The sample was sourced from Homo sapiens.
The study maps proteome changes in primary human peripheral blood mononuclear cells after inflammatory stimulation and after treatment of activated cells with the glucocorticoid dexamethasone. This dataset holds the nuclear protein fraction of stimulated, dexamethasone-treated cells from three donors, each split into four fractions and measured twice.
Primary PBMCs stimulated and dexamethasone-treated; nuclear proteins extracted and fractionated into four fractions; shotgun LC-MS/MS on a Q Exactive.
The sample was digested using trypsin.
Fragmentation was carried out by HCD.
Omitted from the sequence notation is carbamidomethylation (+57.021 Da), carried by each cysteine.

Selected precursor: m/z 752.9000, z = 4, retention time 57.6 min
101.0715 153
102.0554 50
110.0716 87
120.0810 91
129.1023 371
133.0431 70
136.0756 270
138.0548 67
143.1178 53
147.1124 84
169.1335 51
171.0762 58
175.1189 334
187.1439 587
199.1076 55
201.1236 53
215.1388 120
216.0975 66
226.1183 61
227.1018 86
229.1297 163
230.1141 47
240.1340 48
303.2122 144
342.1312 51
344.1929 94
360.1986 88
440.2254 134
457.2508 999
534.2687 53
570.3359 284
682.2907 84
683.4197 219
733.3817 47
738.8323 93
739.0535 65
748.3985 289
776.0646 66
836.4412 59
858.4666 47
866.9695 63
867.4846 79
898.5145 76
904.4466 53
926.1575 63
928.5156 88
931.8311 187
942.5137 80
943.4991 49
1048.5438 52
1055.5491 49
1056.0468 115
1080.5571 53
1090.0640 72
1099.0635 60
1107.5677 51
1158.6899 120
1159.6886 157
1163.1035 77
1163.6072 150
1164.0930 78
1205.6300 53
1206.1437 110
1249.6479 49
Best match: TIYVRDPTSNKQQRPVPESQLLPGQR at M+1 - tentative / TIYVRDPTSN[Deamidated]KQQRPVPESQLLPGQR - speculative
Either deamidation, or the instrument picked a heavier isotope.
Neutral mass: 3007.571 Da (M+1 peak)
Peak identities, assuming the first:
101.0715 153 Imm-Q
102.0554 50 Imm-E
110.0716 87 ?
120.0810 91 ?
129.1023 371 ?
133.0431 70 ?
136.0756 270 Imm-Y
138.0548 67 ?
143.1178 53 ?
147.1124 84 ?
169.1335 51 ?
171.0762 58 ?
175.1189 334 y1
187.1439 587 a2
199.1076 55 int. PT
201.1236 53 ?
215.1388 120 b2
216.0975 66 int. SQ
226.1183 61 ?
227.1018 86 int. PE
229.1297 163 y4++
230.1141 47 ?
240.1340 48 ?
303.2122 144 ?
342.1312 51 ?
344.1929 94 ?
360.1986 88 y3
440.2254 134 y4-NH3
457.2508 999 y4
534.2687 53 int. YVRD
570.3359 284 y5
682.2907 84 ?
683.4197 219 y6
733.3817 47 ?
738.8323 93 ?
739.0535 65 ?
748.3985 289 b6
776.0646 66 ?
836.4412 59 ?
858.4666 47 y15-NH3++
866.9695 63 y15++
867.4846 79 ?
898.5145 76 y8
904.4466 53 ?
926.1575 63 ?
928.5156 88 ?
931.8311 187 y24+++
942.5137 80 b16++
943.4991 49 ?
1048.5438 52 ?
1055.5491 49 b18++
1056.0468 115 b18++ M+1
1080.5571 53 ?
1090.0640 72 b19-H2O++
1099.0635 60 b19++
1107.5677 51 ?
1158.6899 120 ?
1159.6886 157 ?
1163.1035 77 b20++
1163.6072 150 b20++ M+1
1164.0930 78 ?
1205.6300 53 ?
1206.1437 110 ?
1249.6479 49 ?